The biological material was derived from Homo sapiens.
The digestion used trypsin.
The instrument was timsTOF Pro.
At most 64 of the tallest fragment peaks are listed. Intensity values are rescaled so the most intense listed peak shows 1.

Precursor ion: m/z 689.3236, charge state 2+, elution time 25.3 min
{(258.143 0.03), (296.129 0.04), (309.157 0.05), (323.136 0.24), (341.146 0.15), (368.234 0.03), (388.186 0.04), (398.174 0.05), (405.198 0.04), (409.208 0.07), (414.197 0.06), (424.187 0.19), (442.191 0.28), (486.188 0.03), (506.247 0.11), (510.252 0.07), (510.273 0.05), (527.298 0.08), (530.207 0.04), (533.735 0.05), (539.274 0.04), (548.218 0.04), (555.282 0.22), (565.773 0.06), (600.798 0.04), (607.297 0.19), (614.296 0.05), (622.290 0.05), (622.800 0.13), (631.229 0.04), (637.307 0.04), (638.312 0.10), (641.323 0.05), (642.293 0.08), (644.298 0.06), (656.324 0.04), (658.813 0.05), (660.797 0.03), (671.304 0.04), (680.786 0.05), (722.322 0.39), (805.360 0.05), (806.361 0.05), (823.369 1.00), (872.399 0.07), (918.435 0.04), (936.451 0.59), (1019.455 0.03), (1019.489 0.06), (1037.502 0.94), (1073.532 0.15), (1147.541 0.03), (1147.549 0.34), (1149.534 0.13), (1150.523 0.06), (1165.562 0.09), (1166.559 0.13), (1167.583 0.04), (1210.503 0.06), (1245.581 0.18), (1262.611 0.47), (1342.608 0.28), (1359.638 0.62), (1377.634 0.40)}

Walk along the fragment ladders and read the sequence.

Neutral mass 1376.633 Da (precursor m/z 689.3236, 2+).

y ladder as read from the C-terminus, with water plus a proton (19.018) as the base:
y? 405.198: +386.180 = a gap that this step does not resolve
y? 506.247: +101.049 = T
y? 607.297: +101.050 = T
y? 722.322: +115.025 = D
y? 823.369: +101.047 = T
y? 936.451: +113.082 = L/I
y? 1037.502: +101.051 = T
y? 1165.562: +128.060 = Q
y? 1262.611: +97.049 = P
MH+ - last y ion: 115.03 = D

b ladder as read from the N-terminus, with a proton (1.007) as the base:
b? 341.146: +340.139 = a gap that this step does not resolve
b? 442.191: +101.045 = T
b? 555.282: +113.091 = L/I
b? 656.324: +101.042 = T
b? 872.399: +216.075 = a mass that would fit D + T, or E + S

The steps fix DPQTLTDTT{386.180}, where a mass stands for residues that they leave open. I and L are not distinguished.

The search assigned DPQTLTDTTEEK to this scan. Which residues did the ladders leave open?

The gap of 386.180 is EEK, calculated 386.180.
Peptide mass: 1376.631 Da (calculated).

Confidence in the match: 0.99
Peaks accounted for:
y2-18	258.143
b3-18	323.136
b3	341.146
y3	405.198
a4	414.197
b4-18	424.187
b4	442.191
y4	506.247
y9-18^2	510.252
b5	555.282
y5	607.297
y11-18^2	622.800
b6-18	638.312
b6	656.324
y6	722.322
y7-18	805.360
y7-18 13C	806.361
y7	823.369
b8	872.399
y8-18	918.435
y8	936.451
y9-18	1019.489
y9	1037.502
y10-18	1147.549
y10	1165.562
y10 13C	1166.559
y11-17	1245.581
y11	1262.611
prec	1377.634